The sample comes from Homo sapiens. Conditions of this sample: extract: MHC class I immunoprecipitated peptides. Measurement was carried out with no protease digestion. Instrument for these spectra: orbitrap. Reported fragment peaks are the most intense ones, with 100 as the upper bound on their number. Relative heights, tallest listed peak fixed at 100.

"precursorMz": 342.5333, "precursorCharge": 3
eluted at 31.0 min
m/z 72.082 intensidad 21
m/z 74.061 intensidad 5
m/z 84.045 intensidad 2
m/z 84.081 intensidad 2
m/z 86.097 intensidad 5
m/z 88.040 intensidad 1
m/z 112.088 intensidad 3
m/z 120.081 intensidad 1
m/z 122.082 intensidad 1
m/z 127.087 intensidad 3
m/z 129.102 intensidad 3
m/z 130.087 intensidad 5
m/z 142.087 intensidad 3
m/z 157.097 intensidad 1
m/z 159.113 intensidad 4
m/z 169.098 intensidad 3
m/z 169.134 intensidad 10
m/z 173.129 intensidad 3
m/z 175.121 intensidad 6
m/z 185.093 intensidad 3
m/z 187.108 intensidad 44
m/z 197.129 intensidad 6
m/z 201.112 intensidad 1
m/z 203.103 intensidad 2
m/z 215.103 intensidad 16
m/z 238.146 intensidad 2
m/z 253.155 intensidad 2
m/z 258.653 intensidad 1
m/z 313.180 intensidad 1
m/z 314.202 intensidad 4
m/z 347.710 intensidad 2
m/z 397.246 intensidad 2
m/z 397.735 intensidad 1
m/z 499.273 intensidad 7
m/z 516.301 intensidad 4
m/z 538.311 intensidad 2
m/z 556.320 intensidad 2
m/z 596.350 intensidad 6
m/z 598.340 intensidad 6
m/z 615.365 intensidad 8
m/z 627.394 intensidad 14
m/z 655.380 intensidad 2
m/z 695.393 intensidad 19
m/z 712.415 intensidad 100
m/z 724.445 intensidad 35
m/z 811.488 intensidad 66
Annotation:
712.415: y6
811.488: y7
187.108: a2
72.082: Imm-V
695.393: y6-NH3
215.103: b2
169.134: int VP-CO
615.365: y5
499.273: y4-NH3
197.129: int VP
598.340: y5-NH3
175.121: y1
516.301: y4
112.088: Imm-R-NH3
129.102: int VG-CO
84.045: Imm-Q-NH3
238.146: y6+++
538.311: int PVGQR
88.040: a1
157.097: int VG
258.653: y4++
397.735: y7-NH3++
Best match: DVVPVGQRR
Conf.: very high, 98%
Modifications: none | Monoisotopic mass: 1024.5778 Da | Matched intensity: 75% | Bond coverage: 5 of 8 | Source protein: Integral membrane protein 2B (ITM2B, Q9Y287) | Location: 43-51 | Observed mass: 1024.578 Da | Order taken from the database: D1-V2, G6-R8